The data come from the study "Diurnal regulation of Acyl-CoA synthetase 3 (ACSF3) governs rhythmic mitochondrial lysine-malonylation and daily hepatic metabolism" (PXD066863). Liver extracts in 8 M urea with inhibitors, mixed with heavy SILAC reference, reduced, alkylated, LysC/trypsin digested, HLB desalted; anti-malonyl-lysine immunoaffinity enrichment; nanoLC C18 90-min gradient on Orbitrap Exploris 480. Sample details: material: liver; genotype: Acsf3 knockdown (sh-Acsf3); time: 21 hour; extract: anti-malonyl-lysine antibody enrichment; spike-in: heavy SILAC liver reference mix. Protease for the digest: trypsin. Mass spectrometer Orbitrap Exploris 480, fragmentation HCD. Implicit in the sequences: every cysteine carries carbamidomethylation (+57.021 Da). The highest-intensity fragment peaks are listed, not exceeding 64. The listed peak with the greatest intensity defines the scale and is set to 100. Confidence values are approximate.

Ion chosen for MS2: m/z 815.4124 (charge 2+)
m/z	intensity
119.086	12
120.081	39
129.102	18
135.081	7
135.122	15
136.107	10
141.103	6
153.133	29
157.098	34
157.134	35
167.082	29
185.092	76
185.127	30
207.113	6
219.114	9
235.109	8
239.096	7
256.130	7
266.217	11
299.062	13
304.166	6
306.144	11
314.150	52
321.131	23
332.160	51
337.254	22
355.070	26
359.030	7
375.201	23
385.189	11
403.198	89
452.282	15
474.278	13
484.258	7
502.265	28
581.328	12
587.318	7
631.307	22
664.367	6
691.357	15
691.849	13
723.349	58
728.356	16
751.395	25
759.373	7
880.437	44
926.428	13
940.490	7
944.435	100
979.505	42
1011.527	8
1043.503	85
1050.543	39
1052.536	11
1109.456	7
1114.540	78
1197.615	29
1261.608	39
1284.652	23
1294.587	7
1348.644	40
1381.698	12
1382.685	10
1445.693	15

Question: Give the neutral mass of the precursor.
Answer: The expression (m/z − 1.00728) × 2 evaluates to 1628.810 Da.

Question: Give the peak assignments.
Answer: 153.133 y1, 266.217 y2, 337.254 y3, 452.282 y4, 581.328 y5, 728.356 y6, 944.435 y8, 1043.503 y9, 1114.540 y10, 1261.608 y11, 631.307 y11++, 1348.644 y12, 1445.693 y13, 723.349 y13++, 185.127 b2, 587.318 b6, 135.122 y1-H2O, 136.107 y1-NH3, 751.395 y7-CH4SO, 880.437 y8-CH4SO, 926.428 y8-H2O, 979.505 y9-CH4SO, 1050.543 y10-CH4SO, 1197.615 y11-CH4SO, 1381.698 y13-CH4SO, 157.134 a2, 157.098 int. PS-CO, 167.082 int. PS-H2O, 185.092 int. PS, 207.113 int. SF-CO, 219.114 int. FA, 235.109 int. SF, 256.130 int. APS, 306.144 int. SFA, 314.150 int. PSF-H2O, 332.160 int. PSF, 403.198 int. APSF, 502.265 int. PSFAV, 120.081 immonium F

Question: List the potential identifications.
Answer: IAPSFAVESM(ox)EDALK(+6)
Confidence: very strong

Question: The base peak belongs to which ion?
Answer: m/z 944.435 is due to y8, that is, the last 8 residues (ESMEDALK), charge 1+.

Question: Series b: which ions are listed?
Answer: b2 and b6.